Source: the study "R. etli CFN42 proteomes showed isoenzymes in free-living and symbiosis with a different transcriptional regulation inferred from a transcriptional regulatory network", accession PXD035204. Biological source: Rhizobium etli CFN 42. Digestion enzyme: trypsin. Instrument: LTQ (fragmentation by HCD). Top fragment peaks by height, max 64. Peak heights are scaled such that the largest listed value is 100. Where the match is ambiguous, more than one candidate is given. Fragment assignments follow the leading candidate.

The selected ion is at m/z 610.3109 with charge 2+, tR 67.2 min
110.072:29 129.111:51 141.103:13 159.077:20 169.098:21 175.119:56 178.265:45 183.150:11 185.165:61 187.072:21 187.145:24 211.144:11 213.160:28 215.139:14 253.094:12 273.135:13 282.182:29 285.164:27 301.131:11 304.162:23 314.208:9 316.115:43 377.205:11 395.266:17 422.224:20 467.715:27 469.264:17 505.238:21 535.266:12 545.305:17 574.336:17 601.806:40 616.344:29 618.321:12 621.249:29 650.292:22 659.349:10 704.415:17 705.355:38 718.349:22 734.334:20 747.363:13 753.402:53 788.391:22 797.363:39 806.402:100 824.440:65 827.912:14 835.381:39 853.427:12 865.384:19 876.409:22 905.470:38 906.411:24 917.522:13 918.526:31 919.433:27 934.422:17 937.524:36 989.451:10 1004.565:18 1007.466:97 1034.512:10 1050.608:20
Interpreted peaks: 175.119 -> y1, 185.165 -> a2, 213.160 -> b2, 304.162 -> y2, 314.208 -> b3, 601.806 -> prec-NH3²⁺, 621.249 -> y5, 734.334 -> y6, 835.381 -> y7, 906.411 -> y8, 989.451 -> y9-H2O, 1007.466 -> y9
Match: VITATLSDDER
Confidence: 0.99
Modifications: none | Calculated mass: 1218.6092 Da | Precursor mass error: -1.6 ppm | Intensity explained: 26% | Source protein: Hypothetical conserved protein (RHE_CH02261, Q2K7Z5) | Location: 718-728 | Order taken from the database: V1-I2, S7-D9
Probably mixed in: APIIAHAAALDR, 2+, precursor 609.85. Ions: 169.098 -> b2, 282.182 -> b3, 395.266 -> b4, 545.305 -> y5, 616.344 -> y6, 753.402 -> y7, 824.440 -> y8, 937.524 -> y9, 1050.608 -> y10